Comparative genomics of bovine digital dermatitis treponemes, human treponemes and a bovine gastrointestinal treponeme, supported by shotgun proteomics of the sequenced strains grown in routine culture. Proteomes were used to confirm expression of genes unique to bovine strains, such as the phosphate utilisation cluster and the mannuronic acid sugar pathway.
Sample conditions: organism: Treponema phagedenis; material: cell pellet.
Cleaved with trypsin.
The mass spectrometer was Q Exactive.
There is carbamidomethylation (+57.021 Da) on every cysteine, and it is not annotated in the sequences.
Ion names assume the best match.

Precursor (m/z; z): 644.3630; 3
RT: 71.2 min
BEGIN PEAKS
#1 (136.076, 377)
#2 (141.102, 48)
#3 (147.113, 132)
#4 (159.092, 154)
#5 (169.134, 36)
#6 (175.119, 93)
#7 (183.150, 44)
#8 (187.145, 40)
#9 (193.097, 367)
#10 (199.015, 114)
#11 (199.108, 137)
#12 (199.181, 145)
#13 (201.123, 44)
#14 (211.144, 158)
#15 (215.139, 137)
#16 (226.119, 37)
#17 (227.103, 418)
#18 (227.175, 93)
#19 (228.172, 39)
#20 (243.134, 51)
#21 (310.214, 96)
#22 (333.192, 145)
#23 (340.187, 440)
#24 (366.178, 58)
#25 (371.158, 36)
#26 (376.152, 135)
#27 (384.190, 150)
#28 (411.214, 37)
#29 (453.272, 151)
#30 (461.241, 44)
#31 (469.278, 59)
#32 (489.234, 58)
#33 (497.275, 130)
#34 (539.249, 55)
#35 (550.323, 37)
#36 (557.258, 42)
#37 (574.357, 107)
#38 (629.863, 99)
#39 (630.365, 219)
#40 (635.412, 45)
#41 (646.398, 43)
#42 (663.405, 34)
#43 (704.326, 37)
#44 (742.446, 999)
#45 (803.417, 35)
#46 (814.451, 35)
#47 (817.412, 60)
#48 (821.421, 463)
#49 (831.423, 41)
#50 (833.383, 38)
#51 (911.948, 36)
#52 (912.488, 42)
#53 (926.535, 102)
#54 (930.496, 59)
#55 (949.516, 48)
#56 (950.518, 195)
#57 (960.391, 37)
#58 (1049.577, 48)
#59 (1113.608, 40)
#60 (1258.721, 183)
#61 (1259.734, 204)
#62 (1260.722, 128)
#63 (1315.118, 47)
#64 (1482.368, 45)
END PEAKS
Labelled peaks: Imm-Y (136.08); y1 (147.11); Imm-W (159.09); a2 (193.10); int(PLV) (310.21); y2 (333.19); int(PEI) (340.19); int(PYD) (376.15); y6++ (411.21); int(PEIL) (453.27); int(PYDI) (489.23); int(PEILP) (550.32); y10++ (629.86); int(PEILPL) (663.41); y6 (821.42); y7 (949.52); y10 (1258.72); y10 isotope (1259.73)
Best match: GYPEILPLVKPYDIWK (fairly confident, 90%)
Modified residues: none
Theoretical neutral mass: 1930.0604 Da
Mass error: +3.5 ppm
Matched intensity: 40%
Bonds covered: 5 of 15
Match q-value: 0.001
Observed mass: 1930.067 Da
Order not shown by the fragments: G1-L6, P7-V9, P11-I14
Probably co-isolated: IIFPSEGSVFLPAGSAIVK (3+, m/z 644.70): b2 (227.18); y6 (574.36); y8 (742.45); b8 (831.42); b9 (930.50)